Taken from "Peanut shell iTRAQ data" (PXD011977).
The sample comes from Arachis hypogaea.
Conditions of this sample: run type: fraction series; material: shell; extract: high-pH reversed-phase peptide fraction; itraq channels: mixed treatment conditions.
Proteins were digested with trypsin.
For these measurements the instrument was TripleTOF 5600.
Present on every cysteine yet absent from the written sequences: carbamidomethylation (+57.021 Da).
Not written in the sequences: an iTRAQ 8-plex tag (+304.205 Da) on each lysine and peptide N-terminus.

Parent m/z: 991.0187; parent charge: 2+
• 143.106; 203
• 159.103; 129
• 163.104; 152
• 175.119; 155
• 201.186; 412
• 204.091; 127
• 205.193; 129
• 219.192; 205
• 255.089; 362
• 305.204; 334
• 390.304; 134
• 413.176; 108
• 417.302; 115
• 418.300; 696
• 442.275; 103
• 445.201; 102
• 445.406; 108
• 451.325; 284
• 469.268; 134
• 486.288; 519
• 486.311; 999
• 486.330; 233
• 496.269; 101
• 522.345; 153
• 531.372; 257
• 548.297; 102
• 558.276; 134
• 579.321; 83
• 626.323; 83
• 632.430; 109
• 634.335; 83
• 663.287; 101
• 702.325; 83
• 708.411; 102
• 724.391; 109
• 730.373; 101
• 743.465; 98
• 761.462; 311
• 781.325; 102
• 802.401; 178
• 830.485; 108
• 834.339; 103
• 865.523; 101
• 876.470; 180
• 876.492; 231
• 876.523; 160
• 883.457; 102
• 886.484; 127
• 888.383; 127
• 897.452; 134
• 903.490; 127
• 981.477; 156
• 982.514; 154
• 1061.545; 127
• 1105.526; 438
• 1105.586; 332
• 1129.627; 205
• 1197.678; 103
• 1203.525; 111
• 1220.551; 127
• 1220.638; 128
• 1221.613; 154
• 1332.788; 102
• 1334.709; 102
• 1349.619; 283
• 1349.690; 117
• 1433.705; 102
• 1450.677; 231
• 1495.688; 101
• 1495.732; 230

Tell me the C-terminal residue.
Arginine, i.e. R.

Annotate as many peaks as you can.
175.119: y1, 486.311: y4, 802.401: y7, 1105.586: y10, 1220.551: y11, 1349.619: y12, 1450.677: y13, 418.300: b1, 531.372: b2, 632.430: b3, 761.462: b4, 876.492: b5, 1495.732: b11, 469.268: y4-NH3, 883.457: y8-H2O, 1203.525: y11-NH3, 1433.705: y13-NH3, 743.465: b4-H2O, 390.304: a1, 982.514: precursor-NH3++

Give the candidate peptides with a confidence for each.
1. ILTEN(deam)GFVSNDPTLR (near certain)